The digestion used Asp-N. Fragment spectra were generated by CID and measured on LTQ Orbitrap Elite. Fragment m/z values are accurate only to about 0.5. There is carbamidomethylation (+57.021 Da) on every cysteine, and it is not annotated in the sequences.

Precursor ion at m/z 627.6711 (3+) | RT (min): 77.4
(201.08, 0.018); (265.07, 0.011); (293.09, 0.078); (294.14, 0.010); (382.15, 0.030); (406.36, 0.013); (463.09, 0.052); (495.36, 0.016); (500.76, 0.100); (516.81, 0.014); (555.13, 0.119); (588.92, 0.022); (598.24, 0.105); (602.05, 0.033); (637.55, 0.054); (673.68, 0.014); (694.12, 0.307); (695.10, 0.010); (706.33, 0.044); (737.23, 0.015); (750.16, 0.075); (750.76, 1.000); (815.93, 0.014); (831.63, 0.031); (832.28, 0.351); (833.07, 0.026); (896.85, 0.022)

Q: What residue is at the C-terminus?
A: Alanine, symbol A.

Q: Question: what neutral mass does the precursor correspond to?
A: 1879.991 Da, which is the difference m/z − 1.00728 multiplied by 3.

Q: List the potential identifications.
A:
1. DRHAIARPDAVALIYEA - near certain, 99%

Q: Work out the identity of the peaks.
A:
382.15	y3
602.05	b11(2+)
637.55	b12(2+)
694.12	b13(2+)
750.76	b14(2+)
500.76	b14(3+)
832.28	b15(2+)
555.13	b15(3+)
896.85	b16(2+)
598.24	b16(3+)

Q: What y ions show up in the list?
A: y3.